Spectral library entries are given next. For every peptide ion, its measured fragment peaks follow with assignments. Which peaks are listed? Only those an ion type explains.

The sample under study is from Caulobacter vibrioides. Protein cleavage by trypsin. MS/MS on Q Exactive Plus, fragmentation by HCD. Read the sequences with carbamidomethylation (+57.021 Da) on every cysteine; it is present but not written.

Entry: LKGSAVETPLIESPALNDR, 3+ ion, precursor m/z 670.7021
<pre>
1) (141.1026, 4.3%) <b3-18^2>
2) (169.0965, 3.7%) <internal PA>
3) (171.1126, 4.0%) <internal AV>
4) (175.1186, 30.5%) <y1>
5) (183.1492, 13.5%) <internal PL-28>
6) (185.0918, 4.3%) <internal SP>
7) (185.1288, 4.8%) <internal AL>
8) (211.1439, 19.2%) <internal PL>
9) (215.1389, 5.4%) <internal IE-28>
10) (242.1857, 3.2%) <b2>
11) (243.1325, 5.3%) <internal IE>
12) (256.1284, 4.7%) <internal SPA>
13) (315.1678, 3.3%) <internal GSAV>
14) (343.1862, 32.8%) <y6^2>
15) (386.7000, 6.8%) <y7^2>
16) (404.1874, 12.2%) <y3>
17) (442.2507, 3.5%) <b9^2>
18) (517.2709, 16.9%) <y4>
19) (556.3470, 11.1%) <b6>
20) (588.3094, 23.2%) <y5>
21) (685.3633, 100.0%) <y6>
22) (768.4259, 5.4%) <b8-18>
23) (772.3934, 56.7%) <y7>
24) (786.4351, 19.2%) <b8>
25) (883.4348, 14.3%) <y8-18>
26) (901.4374, 58.0%) <y8>
27) (996.5768, 40.0%) <b10>
28) (1014.5148, 20.9%) <y9>
29) (1109.6545, 11.6%) <b11>
</pre>
ID confidence: 0.99

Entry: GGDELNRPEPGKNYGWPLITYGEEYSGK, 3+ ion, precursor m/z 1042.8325
<pre>
1) (291.1652, 22.8%) <y3>
2) (454.2293, 5.1%) <y4>
3) (583.2699, 8.1%) <y5>
4) (617.3024, 5.6%) <b12-17^2>
5) (678.8371, 21.6%) <y12^2>
6) (682.8313, 5.8%) <b13^2>
7) (742.3476, 24.9%) <b7>
8) (769.3330, 16.0%) <y7>
9) (885.9129, 8.5%) <b16^2>
10) (932.4071, 15.6%) <y8>
11) (968.4398, 54.9%) <b9>
12) (1033.4443, 33.5%) <y9>
13) (1037.1677, 6.9%) <precursor-17^3>
14) (1047.4983, 5.8%) <b10-18>
15) (1146.5276, 20.8%) <y10>
16) (1259.6056, 8.0%) <y11>
17) (1338.6381, 5.8%) <y12-18>
18) (1356.6685, 100.0%) <y12>
19) (1542.7343, 6.5%) <y13>
20) (1584.7268, 5.6%) <b15>
21) (1599.7518, 6.9%) <y14>
22) (1742.8136, 5.4%) <a16>
23) (1770.8181, 20.1%) <b16>
</pre>
ID confidence: 0.99

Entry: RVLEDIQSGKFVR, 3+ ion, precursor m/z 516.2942
<pre>
1) (120.0808, 4.3%) <b2-17^2>
2) (175.1190, 14.2%) <y1>
3) (186.1239, 4.2%) <internal GK>
4) (402.2314, 4.2%) <y7-18^2>
5) (402.7225, 6.5%) <y7-17^2>
6) (421.2559, 8.4%) <y3>
7) (467.7774, 6.5%) <y8^2>
8) (498.3075, 5.4%) <b4>
9) (510.2923, 5.2%) <precursor-18^3>
10) (596.3043, 4.4%) <b5-17>
11) (606.3734, 15.5%) <y5>
12) (613.3290, 100.0%) <b5>
13) (693.4032, 36.0%) <y6>
14) (726.4106, 15.5%) <b6>
15) (804.4385, 14.1%) <y7-17>
16) (821.4557, 18.5%) <y7>
</pre>
ID confidence: 0.99

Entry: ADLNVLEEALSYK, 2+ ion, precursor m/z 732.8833
<pre>
1) (129.1022, 9.3%) <y1-18>
2) (147.1124, 15.5%) <y1>
3) (159.0770, 5.0%) <a2>
4) (186.1238, 18.1%) <internal NV-28>
5) (187.0712, 22.2%) <b2>
6) (201.1227, 5.8%) <internal LS>
7) (214.1194, 15.7%) <internal NV>
8) (228.1343, 47.7%) <internal LN>
9) (300.1548, 7.8%) <b3>
10) (310.1758, 20.5%) <y2>
11) (327.2000, 6.1%) <internal LNV>
12) (343.1605, 8.7%) <internal DLN>
13) (397.2115, 43.8%) <y3>
14) (414.1967, 22.9%) <b4>
15) (510.2903, 20.4%) <y4>
16) (513.2642, 6.4%) <b5>
17) (581.3292, 20.7%) <y5>
18) (710.3714, 18.6%) <y6>
19) (839.4139, 50.0%) <y7>
20) (952.4979, 100.0%) <y8>
21) (1051.5658, 29.0%) <y9>
22) (1165.5997, 21.6%) <y10>
</pre>
ID confidence: 0.99